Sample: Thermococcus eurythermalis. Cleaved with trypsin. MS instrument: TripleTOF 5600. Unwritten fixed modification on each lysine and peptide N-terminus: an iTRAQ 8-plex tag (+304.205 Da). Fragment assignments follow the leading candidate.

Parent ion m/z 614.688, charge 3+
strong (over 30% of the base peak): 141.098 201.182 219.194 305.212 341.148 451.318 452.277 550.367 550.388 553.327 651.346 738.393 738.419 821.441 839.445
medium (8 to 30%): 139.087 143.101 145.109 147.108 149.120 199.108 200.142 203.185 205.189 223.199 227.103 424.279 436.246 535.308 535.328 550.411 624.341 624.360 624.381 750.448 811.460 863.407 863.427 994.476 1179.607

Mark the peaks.
y1+ (451.318); y2+ (550.388); b1+ (452.277); b2+ (553.327); b3+ (624.360); b4+ (738.419); b5+ (839.445); b8+ (1179.607); b2-H2O+ (535.328); b5-H2O+ (821.441); a1+ (424.279); a5+ (811.460); PEN internal (341.148); whole tag (305.212)

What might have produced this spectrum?
FTANTPENIVK, probability 0.99

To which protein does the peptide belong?
ATP synthase subunit K (TEU_03110, A0A097QSI2), residues 81 to 91.

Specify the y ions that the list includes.
y1 and y2.

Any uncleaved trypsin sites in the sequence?
No.